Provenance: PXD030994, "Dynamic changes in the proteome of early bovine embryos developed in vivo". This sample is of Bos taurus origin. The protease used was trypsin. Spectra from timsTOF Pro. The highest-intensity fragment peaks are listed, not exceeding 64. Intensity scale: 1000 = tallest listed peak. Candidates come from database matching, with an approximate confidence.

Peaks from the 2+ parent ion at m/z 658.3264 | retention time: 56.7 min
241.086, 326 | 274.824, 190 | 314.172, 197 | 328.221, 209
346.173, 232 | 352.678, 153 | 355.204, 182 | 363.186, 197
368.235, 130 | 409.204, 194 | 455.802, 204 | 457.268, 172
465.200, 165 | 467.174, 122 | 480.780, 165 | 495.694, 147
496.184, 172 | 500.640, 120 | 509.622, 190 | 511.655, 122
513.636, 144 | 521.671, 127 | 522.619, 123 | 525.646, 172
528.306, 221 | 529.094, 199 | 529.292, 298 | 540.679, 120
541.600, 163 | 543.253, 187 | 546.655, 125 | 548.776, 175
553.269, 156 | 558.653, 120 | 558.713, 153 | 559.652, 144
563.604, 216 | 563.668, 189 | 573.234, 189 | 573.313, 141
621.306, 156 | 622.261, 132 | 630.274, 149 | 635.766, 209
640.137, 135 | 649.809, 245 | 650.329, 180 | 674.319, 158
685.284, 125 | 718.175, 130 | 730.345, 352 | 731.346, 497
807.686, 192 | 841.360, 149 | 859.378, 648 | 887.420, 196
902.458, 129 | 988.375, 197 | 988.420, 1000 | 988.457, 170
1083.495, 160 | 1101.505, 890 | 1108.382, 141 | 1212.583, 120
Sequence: TLLEEGYFTDK (confidence 99%)
Mods: none; Formula: C60H90N12O21; Calculated monoisotopic mass: 1314.6343 Da; Backbone bonds with an ion: 5 of 10; Source protein: DNA mismatch repair protein (MSH6, A0AAA9SZP1); Position in protein: 653-663; Protein's organism: Bos taurus; Observed mass: 1314.638 Da; Order taken from the database: T1-L2, G6-F8, T9-K11
Interpreted peaks: 363.186: y(3); 730.345: y(6); 859.378: y(7); 988.420: y(8); 1101.505: y(9); 328.221: b(3); 457.268: b(4); 841.360: y(7)-H2O; 1083.495: y(9)-H2O; 649.809: parent-NH3++